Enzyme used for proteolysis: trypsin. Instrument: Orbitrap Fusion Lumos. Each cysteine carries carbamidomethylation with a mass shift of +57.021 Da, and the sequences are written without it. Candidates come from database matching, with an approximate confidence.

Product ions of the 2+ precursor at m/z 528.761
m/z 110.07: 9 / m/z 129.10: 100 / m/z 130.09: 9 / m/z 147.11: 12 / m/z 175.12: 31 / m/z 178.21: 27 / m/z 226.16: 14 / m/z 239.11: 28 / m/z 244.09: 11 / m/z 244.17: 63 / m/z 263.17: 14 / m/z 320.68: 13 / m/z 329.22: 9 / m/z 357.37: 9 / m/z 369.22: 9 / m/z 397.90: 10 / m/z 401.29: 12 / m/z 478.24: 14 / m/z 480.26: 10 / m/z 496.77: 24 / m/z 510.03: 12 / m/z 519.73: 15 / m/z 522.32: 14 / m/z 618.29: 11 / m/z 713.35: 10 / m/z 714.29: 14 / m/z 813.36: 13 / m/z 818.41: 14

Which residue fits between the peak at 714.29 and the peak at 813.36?
A residue mass of 99.07, that of valine (V), matches the observed gap of 99.07.

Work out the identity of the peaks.
y1 +K at 147.11 | y2 +P at 244.17 | y7 at 818.41 | y8^2 +H at 478.24 | b2 +TH at 239.11 | b6 at 714.29 | b7 +V at 813.36 | y1-H2O at 129.10 | y1-NH3 at 130.09 | y2-H2O at 226.16 | precursor-CH4SO^2 at 496.77 | H immonium at 110.07

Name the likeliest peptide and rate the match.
{"THQEM[Oxidation]AVPK": 0.99}

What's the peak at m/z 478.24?
The ion observed at m/z 478.24 is y8^2. It represents the last 8 residues (HQEMAVPK), charge 2+.